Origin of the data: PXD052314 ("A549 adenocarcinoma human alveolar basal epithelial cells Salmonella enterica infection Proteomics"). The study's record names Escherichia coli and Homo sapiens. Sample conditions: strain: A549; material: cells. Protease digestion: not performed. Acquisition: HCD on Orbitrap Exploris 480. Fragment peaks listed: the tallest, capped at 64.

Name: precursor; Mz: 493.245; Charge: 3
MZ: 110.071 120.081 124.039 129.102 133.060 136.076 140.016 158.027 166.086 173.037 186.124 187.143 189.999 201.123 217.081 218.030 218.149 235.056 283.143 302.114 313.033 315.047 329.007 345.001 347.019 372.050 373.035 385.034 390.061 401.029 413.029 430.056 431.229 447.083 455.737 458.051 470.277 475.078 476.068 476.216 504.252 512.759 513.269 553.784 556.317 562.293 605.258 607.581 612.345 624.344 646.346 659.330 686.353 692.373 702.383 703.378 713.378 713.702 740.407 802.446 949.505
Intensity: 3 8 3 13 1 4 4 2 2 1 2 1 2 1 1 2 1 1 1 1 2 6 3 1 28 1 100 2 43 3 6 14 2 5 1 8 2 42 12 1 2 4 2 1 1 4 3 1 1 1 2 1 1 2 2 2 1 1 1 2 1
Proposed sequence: KSEMEVQDAELKA
Assignment confidence: 90%
Other contenders: none
Calculated monoisotopic mass: 1476.7130 Da
Share of listed intensity explained: 2%
Bonds covered: 4 of 12
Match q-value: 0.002
Source protein: Proliferation-associated protein 2G4 (PA2G4, Q9UQ80)
Species: Homo sapiens
Measured neutral mass: 1476.713 Da
Peaks accounted for: y2 at 218.149, y6 at 646.346, b4 at 476.216, b5 at 605.258, y2-NH3 at 201.123